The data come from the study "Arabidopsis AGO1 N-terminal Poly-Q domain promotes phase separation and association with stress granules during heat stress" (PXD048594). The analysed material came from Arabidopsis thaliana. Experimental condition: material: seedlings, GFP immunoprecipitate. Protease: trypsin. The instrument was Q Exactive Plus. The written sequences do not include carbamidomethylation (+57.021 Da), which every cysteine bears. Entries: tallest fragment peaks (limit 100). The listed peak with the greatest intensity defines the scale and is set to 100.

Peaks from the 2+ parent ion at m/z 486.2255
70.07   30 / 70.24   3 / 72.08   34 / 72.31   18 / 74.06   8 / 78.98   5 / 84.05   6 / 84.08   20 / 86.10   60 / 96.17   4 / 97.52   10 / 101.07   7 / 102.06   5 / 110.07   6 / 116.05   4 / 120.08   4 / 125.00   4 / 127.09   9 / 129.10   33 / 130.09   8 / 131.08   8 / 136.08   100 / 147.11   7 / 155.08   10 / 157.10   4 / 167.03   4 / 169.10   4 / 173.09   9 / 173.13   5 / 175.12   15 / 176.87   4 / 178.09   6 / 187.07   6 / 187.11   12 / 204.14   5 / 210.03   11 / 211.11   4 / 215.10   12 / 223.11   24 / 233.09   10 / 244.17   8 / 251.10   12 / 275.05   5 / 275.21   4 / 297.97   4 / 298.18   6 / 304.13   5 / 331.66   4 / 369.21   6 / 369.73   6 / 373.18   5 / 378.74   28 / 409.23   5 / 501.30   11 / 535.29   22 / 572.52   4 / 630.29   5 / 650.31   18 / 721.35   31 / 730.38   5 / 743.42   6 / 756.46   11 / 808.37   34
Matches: {"YSADSSSVR": "99%"}
Explained intensity: 39%
What each peak is: 175.12 -> y1; 535.29 -> y5; 650.31 -> y6; 721.35 -> y7; 808.37 -> y8; 251.10 -> b2; 233.09 -> b2-H2O; 304.13 -> b3-H2O; 223.11 -> a2; 72.08 -> immonium V; 136.08 -> immonium Y